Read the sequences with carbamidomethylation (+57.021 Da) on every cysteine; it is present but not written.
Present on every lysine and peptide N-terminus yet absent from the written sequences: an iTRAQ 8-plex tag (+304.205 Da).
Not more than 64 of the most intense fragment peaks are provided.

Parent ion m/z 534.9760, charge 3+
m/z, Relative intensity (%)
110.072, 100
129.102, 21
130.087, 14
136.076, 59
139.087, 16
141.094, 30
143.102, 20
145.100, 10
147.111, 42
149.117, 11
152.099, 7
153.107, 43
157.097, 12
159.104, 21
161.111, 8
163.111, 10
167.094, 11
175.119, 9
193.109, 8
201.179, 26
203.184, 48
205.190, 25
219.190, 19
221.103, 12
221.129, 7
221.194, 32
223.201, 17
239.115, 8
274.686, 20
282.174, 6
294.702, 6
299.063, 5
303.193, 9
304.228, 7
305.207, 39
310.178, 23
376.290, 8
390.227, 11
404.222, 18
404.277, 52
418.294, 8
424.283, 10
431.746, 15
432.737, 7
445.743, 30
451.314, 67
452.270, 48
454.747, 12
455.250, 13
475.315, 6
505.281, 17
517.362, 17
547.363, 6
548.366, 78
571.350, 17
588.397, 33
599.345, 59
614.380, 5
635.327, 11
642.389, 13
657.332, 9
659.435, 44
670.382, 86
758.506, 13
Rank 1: FFAHTFPK
Confidence in the match: confident
PTMs: only the fixed ones; Chemical formula: C65[13C]14H115N17[15N]2O16; Monoisotopic mass: 1601.9180 Da; Precursor mass error: -7.3 ppm; Precursor neutral mass: 1601.906 Da; Order not shown by the fragments: F1-F2
Fragment assignments: 110.07 -> imm(H), 274.69 -> y2++, 390.23 -> y4-NH3++, 404.22 -> b4++, 424.28 -> a1, 445.74 -> b5-H2O++, 451.31 -> y1, 454.75 -> b5++, 455.25 -> b5++ iso1, 548.37 -> y2, 571.35 -> a2, 599.35 -> b2, 642.39 -> a3, 670.38 -> b3

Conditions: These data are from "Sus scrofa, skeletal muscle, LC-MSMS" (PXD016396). The material is from Sus scrofa domesticus. Enzymatic digestion was performed using trypsin. Peptides were fragmented with HCD and the spectra were recorded on Orbitrap Fusion.